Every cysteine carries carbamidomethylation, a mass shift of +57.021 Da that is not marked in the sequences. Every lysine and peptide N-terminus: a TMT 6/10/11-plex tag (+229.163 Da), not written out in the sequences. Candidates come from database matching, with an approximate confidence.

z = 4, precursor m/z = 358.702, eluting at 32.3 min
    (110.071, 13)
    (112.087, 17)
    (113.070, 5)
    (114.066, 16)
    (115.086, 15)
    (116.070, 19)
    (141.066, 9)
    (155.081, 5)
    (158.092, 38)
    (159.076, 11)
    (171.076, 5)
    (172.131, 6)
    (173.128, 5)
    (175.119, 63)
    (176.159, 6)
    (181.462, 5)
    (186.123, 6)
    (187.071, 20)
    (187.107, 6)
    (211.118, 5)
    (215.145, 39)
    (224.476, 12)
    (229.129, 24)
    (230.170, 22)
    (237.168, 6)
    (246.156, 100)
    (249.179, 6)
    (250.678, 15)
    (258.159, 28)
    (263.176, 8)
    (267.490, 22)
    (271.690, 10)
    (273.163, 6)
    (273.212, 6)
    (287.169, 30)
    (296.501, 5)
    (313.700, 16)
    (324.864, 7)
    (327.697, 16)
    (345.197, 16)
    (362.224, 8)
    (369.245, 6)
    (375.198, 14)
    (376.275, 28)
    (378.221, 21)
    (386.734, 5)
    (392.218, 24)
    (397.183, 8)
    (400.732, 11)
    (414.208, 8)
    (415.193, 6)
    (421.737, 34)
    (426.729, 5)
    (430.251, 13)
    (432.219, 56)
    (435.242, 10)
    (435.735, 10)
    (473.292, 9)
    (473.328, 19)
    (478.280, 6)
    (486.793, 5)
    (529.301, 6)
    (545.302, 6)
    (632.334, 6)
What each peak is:
| m/z | ion |
|---|---|
| 175.119 | y1 +R |
| 246.156 | y2 +A |
| 375.198 | y3 +E |
| 432.219 | y4 +G |
| 545.302 | y5 +L |
| 632.334 | y6 +S |
| 271.690 | b2(2+) +RR |
| 181.462 | b2(3+) |
| 224.476 | b3(3+) +E |
| 400.732 | b4(2+) +E |
| 267.490 | b4(3+) |
| 296.501 | b5(3+) +S |
| 529.301 | b7(2+) +LG |
| 158.092 | y1-17 |
| 229.129 | y2-17 |
| 414.208 | y4-18 |
| 415.193 | y4-17 |
| 263.176 | b2-17(2+) |
| 327.697 | b3-17(2+) |
| 392.218 | b4-17(2+) |
| 435.242 | b5-18(2+) |
| 435.735 | b5-17(2+) |
| 159.076 | GE-28 internal |
| 187.071 | GE internal |
| 112.087 | Imm-R-17 |
| 230.170 | tag ion |
Likeliest peptide: RREESLGEAR
Conf.: high, 99%
PTMs: only the fixed ones
Elemental formula: C55[13C]4H103N20[15N]O20
Monoisotopic mass: 1430.7793 Da
Bond coverage: 8 of 9
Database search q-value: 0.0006
Source protein: Spectrin beta chain, non-erythrocytic 2 (SPTBN2, O15020)
Order not fixed by the main ion series: R1-R2

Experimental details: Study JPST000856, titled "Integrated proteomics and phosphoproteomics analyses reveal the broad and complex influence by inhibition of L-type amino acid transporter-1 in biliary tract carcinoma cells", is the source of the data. This sample is of Homo sapiens origin. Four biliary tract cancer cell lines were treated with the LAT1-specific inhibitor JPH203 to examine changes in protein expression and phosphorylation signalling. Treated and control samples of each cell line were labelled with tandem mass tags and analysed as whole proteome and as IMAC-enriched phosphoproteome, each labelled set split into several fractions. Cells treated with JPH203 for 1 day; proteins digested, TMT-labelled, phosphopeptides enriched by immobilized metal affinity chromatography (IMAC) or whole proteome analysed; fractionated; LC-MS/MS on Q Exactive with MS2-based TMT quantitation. Protease for the digest: trypsin. Instrument | Q Exactive.